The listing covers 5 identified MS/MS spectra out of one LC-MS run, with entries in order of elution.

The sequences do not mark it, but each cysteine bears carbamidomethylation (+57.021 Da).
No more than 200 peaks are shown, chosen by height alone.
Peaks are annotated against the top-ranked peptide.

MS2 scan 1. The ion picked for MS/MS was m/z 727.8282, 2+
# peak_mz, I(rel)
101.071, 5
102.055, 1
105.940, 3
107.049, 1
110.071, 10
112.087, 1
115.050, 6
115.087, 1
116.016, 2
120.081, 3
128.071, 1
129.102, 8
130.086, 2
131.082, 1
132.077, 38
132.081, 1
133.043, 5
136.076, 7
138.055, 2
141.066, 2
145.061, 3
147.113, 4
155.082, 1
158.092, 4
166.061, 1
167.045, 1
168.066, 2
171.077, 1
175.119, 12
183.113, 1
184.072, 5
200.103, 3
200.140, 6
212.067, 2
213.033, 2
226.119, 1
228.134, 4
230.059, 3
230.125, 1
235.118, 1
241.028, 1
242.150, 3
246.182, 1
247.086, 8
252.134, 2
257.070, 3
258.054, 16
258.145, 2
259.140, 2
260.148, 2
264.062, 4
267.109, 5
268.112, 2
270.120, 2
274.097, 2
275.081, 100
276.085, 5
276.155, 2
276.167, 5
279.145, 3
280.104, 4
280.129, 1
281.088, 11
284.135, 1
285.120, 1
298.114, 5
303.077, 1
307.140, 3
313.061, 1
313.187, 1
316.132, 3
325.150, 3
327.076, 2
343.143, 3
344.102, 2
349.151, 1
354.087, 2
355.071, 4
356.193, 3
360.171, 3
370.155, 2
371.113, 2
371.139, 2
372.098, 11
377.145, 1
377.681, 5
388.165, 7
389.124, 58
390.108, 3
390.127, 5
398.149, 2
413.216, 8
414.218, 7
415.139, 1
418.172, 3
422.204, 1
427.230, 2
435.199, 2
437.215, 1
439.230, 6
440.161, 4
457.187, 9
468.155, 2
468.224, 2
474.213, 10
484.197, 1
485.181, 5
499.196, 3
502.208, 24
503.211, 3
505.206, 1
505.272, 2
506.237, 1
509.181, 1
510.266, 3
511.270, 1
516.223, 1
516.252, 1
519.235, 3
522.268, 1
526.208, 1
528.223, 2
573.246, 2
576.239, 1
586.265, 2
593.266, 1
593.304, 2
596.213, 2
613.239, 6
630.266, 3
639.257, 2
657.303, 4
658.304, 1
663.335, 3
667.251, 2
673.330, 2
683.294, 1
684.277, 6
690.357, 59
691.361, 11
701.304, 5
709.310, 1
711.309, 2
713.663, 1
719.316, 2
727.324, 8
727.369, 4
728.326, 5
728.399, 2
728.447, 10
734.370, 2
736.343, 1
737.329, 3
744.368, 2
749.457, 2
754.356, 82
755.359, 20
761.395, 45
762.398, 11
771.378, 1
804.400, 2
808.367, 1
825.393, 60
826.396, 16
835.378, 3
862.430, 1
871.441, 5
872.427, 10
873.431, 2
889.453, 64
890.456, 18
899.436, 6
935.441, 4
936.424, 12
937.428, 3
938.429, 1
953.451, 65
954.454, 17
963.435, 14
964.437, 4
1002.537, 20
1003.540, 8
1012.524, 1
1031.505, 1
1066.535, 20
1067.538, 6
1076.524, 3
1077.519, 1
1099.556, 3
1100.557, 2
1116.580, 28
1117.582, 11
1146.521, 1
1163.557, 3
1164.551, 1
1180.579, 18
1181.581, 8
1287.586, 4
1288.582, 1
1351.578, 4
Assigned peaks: y_1 = 175.119; y_2 = 276.167; y_3 = 439.230; y_4 = 586.265; y_5 = 657.303; y_6 = 754.356; y_6²⁺ = 377.681; y_7 = 825.393; y_8 = 953.451; y_9 = 1066.535; y_10 = 1180.579; b_2 = 275.081; b_3 = 389.124; b_4 = 502.208; b_5 = 630.266; b_6 = 701.304; y_1-NH3 = 158.092; y_2-NH3 = 259.140; y_3-NH3 = 422.204; y_4-CH4SO = 522.268; y_5-CH4SO = 593.304; y_6-CH4SO = 690.357; y_6-H2O = 736.343; y_6-NH3 = 737.329; y_7-CH4SO = 761.395; y_7-NH3 = 808.367; y_8-CH4SO = 889.453; y_8-H2O = 935.441; y_8-NH3 = 936.424; y_8-H2O²⁺ = 468.224; y_9-CH4SO = 1002.537; y_10-CH4SO = 1116.580; y_10-NH3 = 1163.557; b_2-H2O = 257.070; b_2-NH3 = 258.054; b_3-H2O = 371.113; b_3-NH3 = 372.098; b_4-H2O = 484.197; b_4-NH3 = 485.181; b_5-NH3 = 613.239; b_6-H2O = 683.294; b_6-NH3 = 684.277; a_2 = 247.086; a_4 = 474.213; p-NH3²⁺ = 719.316; internal-QA = 200.103; internal-NI-CO = 200.140; internal-NI = 228.134; internal-IQ = 242.150; internal-IQA = 313.187; internal-PAM(ox) = 316.132; internal-NIQ = 356.193; internal-CNI = 388.165; internal-NIQA = 427.230; internal-CNIQ = 516.223; Imm-Q = 101.071; Imm-R-NH3 = 112.087; Imm-C(cam) = 133.043; Imm-Y = 136.076; b_2 isotope = 276.085; b_3 isotope = 390.127; b_4 isotope = 503.211; y_5 isotope = 658.304; y_6-CH4SO isotope = 691.361; y_6 isotope = 755.359; y_7-CH4SO isotope = 762.398; y_7 isotope = 826.396; y_8-CH4SO isotope = 890.456; y_8-NH3 isotope = 937.428; y_8-NH3 2nd isotope = 938.429; y_8 isotope = 954.454; y_9-CH4SO isotope = 1003.540; y_9 isotope = 1067.538; y_10-CH4SO isotope = 1117.582; y_10-NH3 isotope = 1164.551; y_10 isotope = 1181.581
Call: NCNIQAPAM(ox)YTR - confident, 99%
Calculated mass: 1453.6442 Da
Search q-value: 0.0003
Neutral mass: 1453.642 Da

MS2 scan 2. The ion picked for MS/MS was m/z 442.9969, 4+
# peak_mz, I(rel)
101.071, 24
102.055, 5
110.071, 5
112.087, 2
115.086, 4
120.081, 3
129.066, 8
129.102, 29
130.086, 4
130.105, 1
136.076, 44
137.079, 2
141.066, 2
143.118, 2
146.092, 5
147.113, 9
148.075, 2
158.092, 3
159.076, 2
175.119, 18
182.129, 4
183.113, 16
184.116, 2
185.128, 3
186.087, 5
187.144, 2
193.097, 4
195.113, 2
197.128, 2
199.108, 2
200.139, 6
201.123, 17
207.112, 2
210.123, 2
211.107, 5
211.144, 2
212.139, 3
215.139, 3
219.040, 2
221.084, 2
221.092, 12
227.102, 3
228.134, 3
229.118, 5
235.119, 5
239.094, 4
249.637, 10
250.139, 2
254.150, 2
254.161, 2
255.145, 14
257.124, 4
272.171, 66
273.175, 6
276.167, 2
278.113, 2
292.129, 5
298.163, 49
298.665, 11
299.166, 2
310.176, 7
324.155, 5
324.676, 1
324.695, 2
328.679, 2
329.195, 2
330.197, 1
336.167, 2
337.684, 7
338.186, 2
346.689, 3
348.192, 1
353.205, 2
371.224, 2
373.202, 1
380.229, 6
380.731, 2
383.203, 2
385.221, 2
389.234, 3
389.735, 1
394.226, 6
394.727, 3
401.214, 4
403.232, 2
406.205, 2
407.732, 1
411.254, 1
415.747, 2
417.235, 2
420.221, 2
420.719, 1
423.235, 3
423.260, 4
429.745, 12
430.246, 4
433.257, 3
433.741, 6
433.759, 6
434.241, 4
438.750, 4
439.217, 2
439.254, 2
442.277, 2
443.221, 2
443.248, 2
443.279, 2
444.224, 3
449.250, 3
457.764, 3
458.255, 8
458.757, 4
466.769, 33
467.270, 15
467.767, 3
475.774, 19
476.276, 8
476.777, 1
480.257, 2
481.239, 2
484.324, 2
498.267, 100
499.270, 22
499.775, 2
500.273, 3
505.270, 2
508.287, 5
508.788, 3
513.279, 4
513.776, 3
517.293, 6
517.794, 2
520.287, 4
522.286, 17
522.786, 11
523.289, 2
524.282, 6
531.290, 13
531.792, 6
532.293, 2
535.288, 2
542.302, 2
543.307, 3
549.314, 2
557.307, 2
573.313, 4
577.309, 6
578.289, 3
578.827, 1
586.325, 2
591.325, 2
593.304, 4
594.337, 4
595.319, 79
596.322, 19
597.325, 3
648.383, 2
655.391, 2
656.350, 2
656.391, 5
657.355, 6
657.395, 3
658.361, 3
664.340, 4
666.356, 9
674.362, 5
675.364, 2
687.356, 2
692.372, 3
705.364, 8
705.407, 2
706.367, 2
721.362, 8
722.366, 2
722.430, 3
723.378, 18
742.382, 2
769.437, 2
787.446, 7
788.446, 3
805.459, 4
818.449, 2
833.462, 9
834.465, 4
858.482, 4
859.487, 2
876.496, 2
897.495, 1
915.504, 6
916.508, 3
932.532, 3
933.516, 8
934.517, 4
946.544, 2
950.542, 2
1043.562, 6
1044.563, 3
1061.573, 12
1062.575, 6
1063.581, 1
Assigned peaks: y_1 = 175.119; y_2 = 272.171; y_3 = 401.214; y_4 = 498.267; y_4²⁺ = 249.637; y_5 = 595.319; y_5²⁺ = 298.163; b_2 = 229.118; b_5 = 591.325; b_6 = 692.372; b_6²⁺ = 346.689; b_7 = 805.459; b_7²⁺ = 403.232; b_8 = 876.496; b_8²⁺ = 438.750; b_9 = 933.516; b_10 = 1061.573; b_10²⁺ = 531.290; y_1-NH3 = 158.092; y_2-H2O = 254.161; y_2-NH3 = 255.145; y_3-H2O = 383.203; y_4-H2O = 480.257; y_4-NH3 = 481.239; y_5-H2O = 577.309; y_5-NH3 = 578.289; y_7-H2O = 818.449; b_2-H2O = 211.107; b_5-H2O = 573.313; b_6-H2O = 674.362; b_6-H2O²⁺ = 337.684; b_7-H2O = 787.446; b_7-H2O²⁺ = 394.226; b_8-H2O = 858.482; b_8-H2O²⁺ = 429.745; b_9-H2O = 915.504; b_9-H2O²⁺ = 458.255; b_10-H2O = 1043.562; b_10-H2O²⁺ = 522.286; b_11-H2O²⁺ = 578.827; a_1 = 102.055; a_2 = 201.123; internal-AG = 129.066; internal-LA = 185.128; internal-GQ = 186.087; internal-TL-CO = 187.144; internal-PP = 195.113; internal-TL-H2O = 197.128; internal-PE-CO = 199.108; internal-LP = 211.144; internal-TL = 215.139; internal-PE = 227.102; internal-PH = 235.119; internal-AGQ = 257.124; internal-PPE = 324.155; internal-PHT = 336.167; internal-PHTL = 449.250; internal-PHTLA = 520.287; Imm-Q = 101.071; Imm-H = 110.071; Imm-R-NH3 = 112.087; y_4²⁺ isotope = 250.139; y_2 isotope = 273.175; y_5²⁺ isotope = 298.665; y_5²⁺ 2nd isotope = 299.166; b_6-H2O²⁺ isotope = 338.186; b_7-H2O²⁺ isotope = 394.727; b_8-H2O²⁺ isotope = 430.246; b_8²⁺ isotope = 439.254; b_9-H2O²⁺ isotope = 458.757; y_4 isotope = 499.270; y_4 2nd isotope = 500.273; b_10-H2O²⁺ isotope = 522.786; b_10-H2O²⁺ 2nd isotope = 523.289; b_10²⁺ isotope = 531.792; b_10²⁺ 2nd isotope = 532.293; y_5 isotope = 596.322; y_5 2nd isotope = 597.325; b_6-H2O isotope = 675.364; b_7-H2O isotope = 788.446; b_8-H2O isotope = 859.487; b_9-H2O isotope = 916.508; b_9 isotope = 934.517; b_10-H2O isotope = 1044.563; b_10 isotope = 1062.575; b_10 2nd isotope = 1063.581
Call: EVKPHTLAGQLPPEPR - confident, 99%
Calculated mass: 1767.9632 Da
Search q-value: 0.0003
Neutral mass: 1767.958 Da
Likely interfering peptide: YGAATFTR, charge 2, m/z 443.72; its peaks: b_2 = 221.092; y_2 = 276.167; b_3 = 292.129; y_3 = 423.235; y_4 = 524.282; y_6 = 666.356; y_7 = 723.378

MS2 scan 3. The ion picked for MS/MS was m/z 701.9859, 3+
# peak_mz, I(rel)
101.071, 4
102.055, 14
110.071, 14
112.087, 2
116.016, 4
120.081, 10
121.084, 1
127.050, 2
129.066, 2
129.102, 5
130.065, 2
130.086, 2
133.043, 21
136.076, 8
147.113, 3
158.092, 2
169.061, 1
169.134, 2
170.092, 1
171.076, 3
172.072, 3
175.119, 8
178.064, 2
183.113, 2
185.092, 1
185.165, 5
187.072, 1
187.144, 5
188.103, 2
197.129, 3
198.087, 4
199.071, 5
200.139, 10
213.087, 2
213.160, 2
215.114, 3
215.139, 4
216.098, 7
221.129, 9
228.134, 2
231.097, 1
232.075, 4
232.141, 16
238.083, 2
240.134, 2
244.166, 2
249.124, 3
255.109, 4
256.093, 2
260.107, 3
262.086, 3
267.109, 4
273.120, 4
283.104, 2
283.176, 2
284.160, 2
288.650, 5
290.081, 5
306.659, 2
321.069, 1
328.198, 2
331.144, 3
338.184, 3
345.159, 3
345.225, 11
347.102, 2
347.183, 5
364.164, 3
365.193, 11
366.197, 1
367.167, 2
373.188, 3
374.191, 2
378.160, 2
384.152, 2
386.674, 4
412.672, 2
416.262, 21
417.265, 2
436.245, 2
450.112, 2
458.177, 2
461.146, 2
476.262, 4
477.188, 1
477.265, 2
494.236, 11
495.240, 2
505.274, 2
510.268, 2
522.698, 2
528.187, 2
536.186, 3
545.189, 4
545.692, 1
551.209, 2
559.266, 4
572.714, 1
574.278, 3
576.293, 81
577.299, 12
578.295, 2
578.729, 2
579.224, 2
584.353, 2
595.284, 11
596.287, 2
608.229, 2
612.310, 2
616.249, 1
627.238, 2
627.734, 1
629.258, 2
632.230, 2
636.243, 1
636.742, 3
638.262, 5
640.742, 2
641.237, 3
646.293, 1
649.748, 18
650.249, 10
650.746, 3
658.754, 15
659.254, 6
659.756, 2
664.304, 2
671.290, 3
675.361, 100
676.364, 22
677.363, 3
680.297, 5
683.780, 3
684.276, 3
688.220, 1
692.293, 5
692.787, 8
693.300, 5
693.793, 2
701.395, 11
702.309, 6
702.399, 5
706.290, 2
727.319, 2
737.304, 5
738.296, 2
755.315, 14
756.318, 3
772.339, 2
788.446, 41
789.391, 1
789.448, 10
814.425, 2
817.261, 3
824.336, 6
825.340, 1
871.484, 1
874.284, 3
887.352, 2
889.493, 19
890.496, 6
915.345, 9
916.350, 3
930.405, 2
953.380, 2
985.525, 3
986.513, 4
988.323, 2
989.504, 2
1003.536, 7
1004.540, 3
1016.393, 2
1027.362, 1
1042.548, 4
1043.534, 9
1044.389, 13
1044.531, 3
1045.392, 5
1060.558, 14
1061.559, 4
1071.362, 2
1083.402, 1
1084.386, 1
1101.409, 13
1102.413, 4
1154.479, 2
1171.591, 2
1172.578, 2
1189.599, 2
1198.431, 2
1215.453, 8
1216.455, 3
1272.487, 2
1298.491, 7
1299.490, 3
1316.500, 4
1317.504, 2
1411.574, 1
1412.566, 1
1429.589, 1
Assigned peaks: y_1 = 175.119; y_2 = 232.141; y_3 = 345.225; y_4 = 416.262; y_5 = 576.293; y_5²⁺ = 288.650; y_6 = 675.361; y_6²⁺ = 338.184; y_7 = 788.446; y_8 = 889.493; y_9 = 1003.536; y_10 = 1060.558; y_11 = 1189.599; b_2 = 228.134; b_3 = 365.193; b_4 = 494.236; b_5 = 595.284; b_6 = 755.315; b_6²⁺ = 378.160; b_7 = 915.345; b_7²⁺ = 458.177; b_8 = 1044.389; b_8²⁺ = 522.698; b_9 = 1101.409; b_9²⁺ = 551.209; b_10 = 1215.453; b_10²⁺ = 608.229; b_11 = 1316.500; b_11²⁺ = 658.754; b_12 = 1429.589; y_1-NH3 = 158.092; y_2-NH3 = 215.114; y_3-NH3 = 328.198; y_5-NH3 = 559.266; y_8-H2O = 871.484; y_8-H2O²⁺ = 436.245; y_9-H2O = 985.525; y_9-NH3 = 986.513; y_10-H2O = 1042.548; y_10-NH3 = 1043.534; y_11-H2O = 1171.591; y_11-NH3 = 1172.578; y_16-NH3²⁺ = 930.405; b_3-H2O = 347.183; b_6-H2O = 737.304; b_8-NH3 = 1027.362; b_9-H2O = 1083.402; b_9-NH3 = 1084.386; b_10-NH3 = 1198.431; b_11-H2O = 1298.491; b_11-H2O²⁺ = 649.748; b_12-H2O = 1411.574; b_12-NH3 = 1412.566; b_12-H2O²⁺ = 706.290; a_2 = 200.139; a_6 = 727.319; a_7 = 887.352; a_8 = 1016.393; internal-EG-H2O = 169.061; internal-GN = 172.072; internal-LV-CO = 185.165; internal-EG = 187.072; internal-TL-CO = 187.144; internal-NT-CO = 188.103; internal-TL-H2O = 197.129; internal-NT-H2O = 198.087; internal-ET-H2O = 213.087; internal-LV = 213.160; internal-TL = 215.139; internal-NT = 216.098; internal-ET = 231.097; internal-CA = 232.075; internal-GNT-H2O = 255.109; internal-VC = 260.107; internal-TC = 262.086; internal-HE = 267.109; internal-GNT = 273.120; internal-CE = 290.081; internal-CC = 321.069; internal-VCA = 331.144; internal-CAL = 345.159; internal-CEG = 347.102; internal-LVC = 373.188; internal-CCE = 450.112; internal-CEGN = 461.146; internal-HETC = 528.187; Imm-E = 102.055; Imm-H = 110.071; Imm-R-NH3 = 112.087; Imm-C(cam) = 133.043; b_3 isotope = 366.197; internal-LVC isotope = 374.191; y_4 isotope = 417.265; b_4 isotope = 495.240; y_5 isotope = 577.299; b_5 isotope = 596.287; b_11-H2O²⁺ isotope = 650.249; b_11-H2O²⁺ 2nd isotope = 650.746; b_11²⁺ isotope = 659.254; b_11²⁺ 2nd isotope = 659.756; y_6 isotope = 676.364; y_6 2nd isotope = 677.363; b_6 isotope = 756.318; y_7 isotope = 789.448; y_8 isotope = 890.496; b_7 isotope = 916.350; y_9 isotope = 1004.540; y_10-NH3 isotope = 1044.531; b_8 isotope = 1045.392; y_10 isotope = 1061.559; b_9 isotope = 1102.413; b_10 isotope = 1216.455; b_11-H2O isotope = 1299.490; b_11 isotope = 1317.504
Call: NLHETCCEGNTLVCALGR - confident, 99%
Calculated mass: 2102.9296 Da
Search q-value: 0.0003
Neutral mass: 2102.936 Da

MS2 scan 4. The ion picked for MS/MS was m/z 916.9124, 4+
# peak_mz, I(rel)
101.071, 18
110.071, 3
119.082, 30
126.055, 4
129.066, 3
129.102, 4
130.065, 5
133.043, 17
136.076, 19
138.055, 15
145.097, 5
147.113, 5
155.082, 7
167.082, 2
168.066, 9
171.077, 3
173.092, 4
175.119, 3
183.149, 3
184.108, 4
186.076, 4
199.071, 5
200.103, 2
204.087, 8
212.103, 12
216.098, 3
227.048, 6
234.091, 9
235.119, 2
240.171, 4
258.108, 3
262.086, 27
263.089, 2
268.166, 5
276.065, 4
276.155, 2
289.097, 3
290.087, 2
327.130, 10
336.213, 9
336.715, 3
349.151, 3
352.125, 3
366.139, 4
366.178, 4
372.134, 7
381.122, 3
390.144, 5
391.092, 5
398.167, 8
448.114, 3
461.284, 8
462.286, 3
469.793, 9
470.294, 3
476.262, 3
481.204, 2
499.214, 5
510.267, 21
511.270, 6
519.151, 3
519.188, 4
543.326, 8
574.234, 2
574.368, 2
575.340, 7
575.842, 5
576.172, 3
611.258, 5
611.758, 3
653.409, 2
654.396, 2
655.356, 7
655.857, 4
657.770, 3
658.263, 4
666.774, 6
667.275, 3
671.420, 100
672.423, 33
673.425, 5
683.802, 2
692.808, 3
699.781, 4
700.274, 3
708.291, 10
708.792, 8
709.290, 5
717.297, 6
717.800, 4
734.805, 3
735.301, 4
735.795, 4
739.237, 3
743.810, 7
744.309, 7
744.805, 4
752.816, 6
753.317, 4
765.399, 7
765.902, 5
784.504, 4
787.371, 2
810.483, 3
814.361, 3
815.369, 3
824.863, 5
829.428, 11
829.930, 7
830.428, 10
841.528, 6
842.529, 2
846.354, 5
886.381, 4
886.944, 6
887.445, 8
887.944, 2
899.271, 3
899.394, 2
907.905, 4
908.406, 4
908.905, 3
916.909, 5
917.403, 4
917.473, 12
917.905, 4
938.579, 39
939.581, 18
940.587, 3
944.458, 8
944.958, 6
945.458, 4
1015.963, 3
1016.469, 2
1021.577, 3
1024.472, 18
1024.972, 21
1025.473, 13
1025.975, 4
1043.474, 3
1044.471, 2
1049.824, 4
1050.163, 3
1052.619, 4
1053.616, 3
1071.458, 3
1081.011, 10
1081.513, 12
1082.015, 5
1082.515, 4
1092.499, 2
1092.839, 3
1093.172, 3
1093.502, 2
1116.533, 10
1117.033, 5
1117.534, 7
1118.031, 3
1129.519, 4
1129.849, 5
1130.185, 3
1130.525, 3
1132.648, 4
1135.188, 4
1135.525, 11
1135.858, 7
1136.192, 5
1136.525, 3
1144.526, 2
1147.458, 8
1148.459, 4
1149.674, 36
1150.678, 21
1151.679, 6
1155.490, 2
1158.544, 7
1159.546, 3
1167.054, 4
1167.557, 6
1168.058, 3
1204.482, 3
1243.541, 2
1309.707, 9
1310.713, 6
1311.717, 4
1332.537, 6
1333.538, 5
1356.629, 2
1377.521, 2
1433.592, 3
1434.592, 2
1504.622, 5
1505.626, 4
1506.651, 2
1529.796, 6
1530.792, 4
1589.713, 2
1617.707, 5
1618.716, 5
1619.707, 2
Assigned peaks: y_1 = 147.113; y_4 = 461.284; y_5 = 574.368; y_6 = 671.420; y_6²⁺ = 336.213; y_7 = 784.504; y_8 = 841.528; y_9 = 938.579; y_9²⁺ = 469.793; y_10 = 1052.619; y_11 = 1149.674; y_11²⁺ = 575.340; y_12 = 1309.707; y_12²⁺ = 655.356; y_14 = 1529.796; y_14²⁺ = 765.399; y_16²⁺ = 829.428; y_17²⁺ = 886.944; y_18²⁺ = 944.458; y_19²⁺ = 1024.472; y_20²⁺ = 1081.011; y_21²⁺ = 1116.533; y_22²⁺ = 1167.054; y_30³⁺ = 1092.499; y_31³⁺ = 1135.188; b_2 = 262.086; b_3 = 390.144; b_4 = 519.188; b_7 = 846.354; b_9 = 1147.458; b_9²⁺ = 574.234; b_10 = 1204.482; b_11 = 1332.537; b_11²⁺ = 666.774; b_12 = 1433.592; b_12²⁺ = 717.297; b_13 = 1504.622; b_13²⁺ = 752.816; b_14 = 1617.707; y_1-H2O = 129.102; y_6-H2O = 653.409; y_6-NH3 = 654.396; y_11-NH3 = 1132.648; y_19-NH3²⁺ = 1015.963; y_22-NH3²⁺ = 1158.544; b_3-H2O = 372.134; b_11-H2O²⁺ = 657.770; b_11-NH3²⁺ = 658.263; b_12-H2O²⁺ = 708.291; b_13-H2O²⁺ = 743.810; a_2 = 234.091; a_14 = 1589.713; p⁴⁺ = 916.909; internal-GA = 129.066; internal-TA-CO = 145.097; internal-PG = 155.082; internal-TA = 173.092; internal-PN-CO = 184.108; internal-PN = 212.103; internal-QE = 258.108; internal-PGI = 268.166; internal-CD = 276.065; internal-CQ = 289.097; internal-GAGY = 349.151; internal-PNPG = 366.178; internal-GYC = 381.122; internal-CDD = 391.092; internal-CDDG = 448.114; Imm-Q = 101.071; Imm-C(cam) = 133.043; Imm-Y = 136.076; b_2 isotope = 263.089; y_6²⁺ isotope = 336.715; y_4 isotope = 462.286; y_9²⁺ isotope = 470.294; y_11²⁺ isotope = 575.842; y_12²⁺ isotope = 655.857; b_11²⁺ isotope = 667.275; y_6 isotope = 672.423; y_6 2nd isotope = 673.425; b_12-H2O²⁺ isotope = 708.792; b_12-H2O²⁺ 2nd isotope = 709.290; b_12²⁺ isotope = 717.800; b_13-H2O²⁺ isotope = 744.309; b_13-H2O²⁺ 2nd isotope = 744.805; b_13²⁺ isotope = 753.317; y_14²⁺ isotope = 765.902; y_16²⁺ isotope = 829.930; y_16²⁺ 2nd isotope = 830.428; y_8 isotope = 842.529; y_17²⁺ isotope = 887.445; y_17²⁺ 2nd isotope = 887.944; y_9 isotope = 939.581; y_9 2nd isotope = 940.587; y_18²⁺ isotope = 944.958; y_18²⁺ 2nd isotope = 945.458; y_19-NH3²⁺ isotope = 1016.469; y_19²⁺ isotope = 1024.972; y_19²⁺ 2nd isotope = 1025.473; y_19²⁺ 3rd isotope = 1025.975; y_10 isotope = 1053.616; y_20²⁺ isotope = 1081.513; y_20²⁺ 2nd isotope = 1082.015; y_20²⁺ 3rd isotope = 1082.515; y_30³⁺ isotope = 1092.839; y_30³⁺ 2nd isotope = 1093.172; y_30³⁺ 3rd isotope = 1093.502; y_21²⁺ isotope = 1117.033; y_21²⁺ 2nd isotope = 1117.534; y_21²⁺ 3rd isotope = 1118.031; y_31³⁺ isotope = 1135.525; y_31³⁺ 2nd isotope = 1135.858; y_31³⁺ 3rd isotope = 1136.192; b_9 isotope = 1148.459; y_11 isotope = 1150.678; y_11 2nd isotope = 1151.679; y_22²⁺ isotope = 1167.557; y_22²⁺ 2nd isotope = 1168.058; y_12 isotope = 1310.713; y_12 2nd isotope = 1311.717; b_11 isotope = 1333.538; b_12 isotope = 1434.592; b_13 isotope = 1505.626; y_14 isotope = 1530.792; b_14 isotope = 1618.716; b_14 2nd isotope = 1619.707
Call: TCQENGRWDGQTAICDDGAGYCPNPGIPIGTRK - confident, 99%
Calculated mass: 3663.6253 Da
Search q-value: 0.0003
Neutral mass: 3663.620 Da

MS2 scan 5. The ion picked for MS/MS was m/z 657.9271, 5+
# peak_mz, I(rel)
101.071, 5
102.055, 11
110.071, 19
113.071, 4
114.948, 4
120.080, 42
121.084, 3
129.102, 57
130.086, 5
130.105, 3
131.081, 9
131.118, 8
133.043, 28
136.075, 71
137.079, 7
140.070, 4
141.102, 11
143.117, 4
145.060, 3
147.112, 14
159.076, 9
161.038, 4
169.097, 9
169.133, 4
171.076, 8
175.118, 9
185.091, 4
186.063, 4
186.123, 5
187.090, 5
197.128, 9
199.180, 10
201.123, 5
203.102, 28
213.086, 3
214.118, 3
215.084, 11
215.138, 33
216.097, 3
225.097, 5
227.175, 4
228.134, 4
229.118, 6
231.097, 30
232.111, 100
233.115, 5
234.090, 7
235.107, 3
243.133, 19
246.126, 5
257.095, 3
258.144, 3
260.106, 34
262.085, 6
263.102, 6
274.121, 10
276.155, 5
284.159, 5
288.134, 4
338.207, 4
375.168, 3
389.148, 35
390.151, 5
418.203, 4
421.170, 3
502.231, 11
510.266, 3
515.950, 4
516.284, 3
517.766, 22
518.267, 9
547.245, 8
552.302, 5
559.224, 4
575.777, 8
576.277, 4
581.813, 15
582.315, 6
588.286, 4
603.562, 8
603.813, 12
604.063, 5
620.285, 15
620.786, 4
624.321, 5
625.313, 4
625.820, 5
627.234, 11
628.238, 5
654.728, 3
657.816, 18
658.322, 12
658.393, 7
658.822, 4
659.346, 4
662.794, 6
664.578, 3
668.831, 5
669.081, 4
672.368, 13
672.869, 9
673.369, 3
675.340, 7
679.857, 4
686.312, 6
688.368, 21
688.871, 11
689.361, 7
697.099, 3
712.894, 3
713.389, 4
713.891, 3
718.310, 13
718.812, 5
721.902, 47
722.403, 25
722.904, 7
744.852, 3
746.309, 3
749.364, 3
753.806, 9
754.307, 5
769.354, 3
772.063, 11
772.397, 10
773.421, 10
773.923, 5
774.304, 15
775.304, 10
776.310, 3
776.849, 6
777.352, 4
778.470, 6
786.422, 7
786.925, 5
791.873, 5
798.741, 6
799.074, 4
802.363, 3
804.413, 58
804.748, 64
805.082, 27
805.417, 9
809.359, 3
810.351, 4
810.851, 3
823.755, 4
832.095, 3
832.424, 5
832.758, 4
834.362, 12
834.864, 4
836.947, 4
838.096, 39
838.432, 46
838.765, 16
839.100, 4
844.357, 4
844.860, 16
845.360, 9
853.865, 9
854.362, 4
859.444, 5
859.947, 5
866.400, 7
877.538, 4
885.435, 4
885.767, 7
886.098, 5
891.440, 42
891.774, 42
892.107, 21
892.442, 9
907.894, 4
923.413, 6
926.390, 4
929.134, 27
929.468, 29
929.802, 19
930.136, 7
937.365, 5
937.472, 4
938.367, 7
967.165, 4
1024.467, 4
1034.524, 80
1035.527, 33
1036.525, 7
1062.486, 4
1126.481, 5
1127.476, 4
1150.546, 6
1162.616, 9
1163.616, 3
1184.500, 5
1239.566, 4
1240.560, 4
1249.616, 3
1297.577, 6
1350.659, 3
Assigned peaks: y_1 = 175.118; y_3 = 418.203; y_4 = 547.245; y_5 = 675.340; y_7 = 937.472; y_8 = 1034.524; y_8²⁺ = 517.766; y_9 = 1162.616; y_9²⁺ = 581.813; y_11²⁺ = 688.368; y_13²⁺ = 773.421; y_13³⁺ = 515.950; y_15²⁺ = 859.444; b_2 = 260.106; b_3 = 389.148; b_4 = 502.231; y_11-NH3²⁺ = 679.857; a_1 = 133.043; a_2 = 232.111; internal-LCT = 375.168; Imm-E = 102.055; Imm-Y = 136.075; Imm-Y isotope = 137.079; a_2 isotope = 233.115; b_3 isotope = 390.151; y_13³⁺ isotope = 516.284; y_8²⁺ isotope = 518.267; y_9²⁺ isotope = 582.315; y_11²⁺ isotope = 688.871; y_13²⁺ isotope = 773.923; y_15²⁺ isotope = 859.947; y_8 isotope = 1035.527; y_8 2nd isotope = 1036.525; y_9 isotope = 1163.616
Call: CVEILCTPPRVENGDGINVKPVYKENER - probable, 90%
Calculated mass: 3284.6282 Da
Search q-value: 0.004
Neutral mass: 3284.599 Da

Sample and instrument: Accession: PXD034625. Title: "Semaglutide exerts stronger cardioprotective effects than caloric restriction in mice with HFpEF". The biological source of the sample is Mus musculus. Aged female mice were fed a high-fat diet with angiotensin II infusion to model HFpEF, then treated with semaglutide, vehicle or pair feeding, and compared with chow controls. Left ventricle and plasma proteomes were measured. Conditions of this sample: material: blood plasma. The sample was digested using trypsin. Fragmentation = HCD.